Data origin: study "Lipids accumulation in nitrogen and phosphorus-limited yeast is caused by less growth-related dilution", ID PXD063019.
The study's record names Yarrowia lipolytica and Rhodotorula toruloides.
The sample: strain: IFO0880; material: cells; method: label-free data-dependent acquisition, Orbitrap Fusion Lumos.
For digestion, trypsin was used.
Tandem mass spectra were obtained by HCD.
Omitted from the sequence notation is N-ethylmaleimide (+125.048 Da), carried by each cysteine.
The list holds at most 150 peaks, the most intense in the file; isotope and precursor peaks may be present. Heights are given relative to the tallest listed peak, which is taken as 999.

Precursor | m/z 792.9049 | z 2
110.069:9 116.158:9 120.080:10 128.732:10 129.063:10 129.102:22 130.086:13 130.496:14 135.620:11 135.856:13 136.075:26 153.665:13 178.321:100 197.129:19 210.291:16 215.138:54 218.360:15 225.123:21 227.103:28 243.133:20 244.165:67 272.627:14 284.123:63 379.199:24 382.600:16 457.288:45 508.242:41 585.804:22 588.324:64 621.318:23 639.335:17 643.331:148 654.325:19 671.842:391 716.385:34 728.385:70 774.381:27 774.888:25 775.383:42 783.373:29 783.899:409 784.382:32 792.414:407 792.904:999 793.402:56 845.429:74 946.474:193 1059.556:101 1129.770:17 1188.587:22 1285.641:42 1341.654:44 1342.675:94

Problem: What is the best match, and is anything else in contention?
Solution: ELGPELTEQMGRPK
Confidence: 0.99

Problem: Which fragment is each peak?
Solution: 244.165 = y2, 457.288 = y4, 588.324 = y5, 716.385 = y6, 845.429 = y7, 946.474 = y8, 1059.556 = y9, 1188.587 = y10, 1285.641 = y11, 643.331 = y11²⁺, 1342.675 = y12, 671.842 = y12²⁺, 728.385 = y13²⁺, 243.133 = b2, 639.335 = b6, 1341.654 = b12, 129.102 = y1-H2O, 130.086 = y1-NH3, 585.804 = y10-H2O²⁺, 225.123 = b2-H2O, 379.199 = b4-H2O, 508.242 = b5-H2O, 621.318 = b6-H2O, 215.138 = a2, 783.899 = precursor-H2O²⁺, 784.382 = precursor-NH3²⁺, 792.904 = precursor²⁺, 227.103 = internal-PE, 284.123 = internal-GPE, 793.402 = precursor²⁺ M+1

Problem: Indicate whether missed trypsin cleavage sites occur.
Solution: No, none.